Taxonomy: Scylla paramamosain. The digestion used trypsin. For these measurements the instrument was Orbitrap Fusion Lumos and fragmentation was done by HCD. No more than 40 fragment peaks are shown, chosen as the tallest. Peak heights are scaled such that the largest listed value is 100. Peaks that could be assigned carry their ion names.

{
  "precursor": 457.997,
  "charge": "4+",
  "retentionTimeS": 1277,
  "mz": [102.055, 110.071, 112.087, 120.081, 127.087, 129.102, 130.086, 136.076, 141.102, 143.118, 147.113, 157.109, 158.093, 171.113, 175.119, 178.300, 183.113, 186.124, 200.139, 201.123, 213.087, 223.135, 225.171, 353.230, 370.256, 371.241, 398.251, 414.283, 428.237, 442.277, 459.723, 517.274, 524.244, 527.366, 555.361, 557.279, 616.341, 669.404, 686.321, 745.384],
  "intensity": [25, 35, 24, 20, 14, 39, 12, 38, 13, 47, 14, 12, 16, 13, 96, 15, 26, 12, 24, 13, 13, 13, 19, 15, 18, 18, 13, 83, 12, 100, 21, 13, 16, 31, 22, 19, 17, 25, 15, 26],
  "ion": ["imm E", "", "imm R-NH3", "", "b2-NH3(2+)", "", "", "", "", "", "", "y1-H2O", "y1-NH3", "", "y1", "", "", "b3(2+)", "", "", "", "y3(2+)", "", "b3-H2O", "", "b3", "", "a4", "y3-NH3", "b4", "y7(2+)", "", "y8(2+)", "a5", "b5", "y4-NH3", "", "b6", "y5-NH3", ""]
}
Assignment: RLTAINLENTEENRR
Conf.: 99%
Runners-up: none in contention
Mods: none
Calculated mass: 1827.9551 Da
Bonds covered: 8 of 14
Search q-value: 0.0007
Neutral mass: 1827.959 Da